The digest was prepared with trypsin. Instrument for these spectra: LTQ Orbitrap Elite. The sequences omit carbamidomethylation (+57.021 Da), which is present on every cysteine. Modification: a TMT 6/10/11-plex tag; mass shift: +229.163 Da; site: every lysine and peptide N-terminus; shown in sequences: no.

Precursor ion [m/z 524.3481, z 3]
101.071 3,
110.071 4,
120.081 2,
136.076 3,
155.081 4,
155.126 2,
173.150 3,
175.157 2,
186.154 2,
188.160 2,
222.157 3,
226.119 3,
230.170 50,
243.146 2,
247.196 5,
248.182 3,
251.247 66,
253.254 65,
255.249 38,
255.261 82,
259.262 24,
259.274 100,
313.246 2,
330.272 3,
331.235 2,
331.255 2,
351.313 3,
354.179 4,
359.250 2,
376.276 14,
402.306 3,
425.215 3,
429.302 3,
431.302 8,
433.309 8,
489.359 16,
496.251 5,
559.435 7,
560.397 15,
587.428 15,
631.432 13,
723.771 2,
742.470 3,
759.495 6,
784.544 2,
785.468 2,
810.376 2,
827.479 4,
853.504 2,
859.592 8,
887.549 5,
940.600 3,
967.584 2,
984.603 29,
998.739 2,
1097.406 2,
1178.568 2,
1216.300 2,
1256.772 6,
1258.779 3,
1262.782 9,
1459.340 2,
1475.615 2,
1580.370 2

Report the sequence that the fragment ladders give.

The neutral mass of the precursor (m/z 524.3481, 3+) is 1570.022 Da.

The y ions, taken from the C-terminus, build up from water plus a proton (19.018):
y1 376.276: +357.258 = K(+229.16)
y2 489.359: +113.083 = L/I
y3 560.397: +71.038 = A
y4 631.432: +71.035 = A
y5 759.495: +128.063 = Q
y? 887.549: +128.054 = a gap (could be Q, or A + G, in either order)
y? 984.603: +97.054 = P
MH+ minus the last y ion: 586.43 = K(+229.16) with the terminal +229.16

b ladder (N-terminus first), start = proton (1.007):
b1 587.428: +586.421 = K(+229.16) with the terminal +229.16
b? 940.600: +353.172 = a gap (residues unknown)

These steps get as far as KP<gap 128.054>QAALK, leaving the gaps open. L is written for L/I.

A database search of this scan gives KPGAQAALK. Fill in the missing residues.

- GA: calculated 128.059, observed 128.054
Total: 1570.017 Da calculated, 1570.022 Da from the precursor.

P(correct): 99%
Identified fragments:
ion	m/z
imm(Q)	101.071
tag ion	230.170
y1-NH3+	359.250
y1+	376.276
y2+	489.359
a1+	559.435
y3+	560.397
b1+	587.428
y4+	631.432
y5-NH3+	742.470
y5+	759.495
y7+	887.549
b5+	940.600
y8-NH3+	967.584
y8+	984.603